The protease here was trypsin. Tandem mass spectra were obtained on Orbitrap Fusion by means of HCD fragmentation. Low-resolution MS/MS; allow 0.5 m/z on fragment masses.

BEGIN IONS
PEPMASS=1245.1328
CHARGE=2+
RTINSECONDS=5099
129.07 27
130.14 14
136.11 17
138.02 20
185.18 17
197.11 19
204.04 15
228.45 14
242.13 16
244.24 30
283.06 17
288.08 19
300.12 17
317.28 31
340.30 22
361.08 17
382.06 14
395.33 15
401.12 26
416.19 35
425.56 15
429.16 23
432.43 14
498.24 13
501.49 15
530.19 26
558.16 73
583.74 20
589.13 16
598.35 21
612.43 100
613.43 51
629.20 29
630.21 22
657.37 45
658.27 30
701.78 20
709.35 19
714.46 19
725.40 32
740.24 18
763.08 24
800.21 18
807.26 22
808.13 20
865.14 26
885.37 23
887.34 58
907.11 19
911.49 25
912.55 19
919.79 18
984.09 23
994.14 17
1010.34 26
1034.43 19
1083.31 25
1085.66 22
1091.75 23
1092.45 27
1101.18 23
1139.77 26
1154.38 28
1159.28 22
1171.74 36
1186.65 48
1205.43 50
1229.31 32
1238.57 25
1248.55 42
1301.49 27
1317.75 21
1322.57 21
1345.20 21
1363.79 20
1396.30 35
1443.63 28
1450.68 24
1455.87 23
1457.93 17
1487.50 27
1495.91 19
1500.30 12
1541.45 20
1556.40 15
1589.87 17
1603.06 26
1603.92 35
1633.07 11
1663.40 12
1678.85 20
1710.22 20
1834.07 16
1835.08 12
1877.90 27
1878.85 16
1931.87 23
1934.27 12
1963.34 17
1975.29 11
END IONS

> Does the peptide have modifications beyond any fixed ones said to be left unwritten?
No modifications to list.

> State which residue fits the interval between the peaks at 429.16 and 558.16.
Taking the difference yields 129.00, in agreement with glutamate (E), residue mass 129.04.

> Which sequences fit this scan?
SFGHEVTEFGLDASTGELPVVGIK [98%]

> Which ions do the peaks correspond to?
612.43  y_6
558.16  b_5
887.34  b_8
613.43  y_6 isotope
1186.65  b_11-H2O
657.37  b_6
416.19  y_4
725.40  y_7
317.28  y_3
629.20  a_6
1301.49  b_12-H2O
1877.90  b_18
129.07  y_1-H2O
530.19  a_5
401.12  a_4
1603.06  y_16
911.49  y_9
429.16  b_4
1931.87  y_19
1455.87  y_15
1034.43  b_9
740.24  b_7-H2O
300.12  y_3-NH3
242.13  y_2-H2O
1878.85  b_18 isotope
498.24  y_5-NH3

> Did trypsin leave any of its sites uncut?
None.

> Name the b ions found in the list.
b4, b5, b6, b8, b9 and b18.

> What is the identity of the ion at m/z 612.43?
The peak at m/z 612.43 comes from y_6, that is, the last 6 residues (PVVGIK), charge 1+.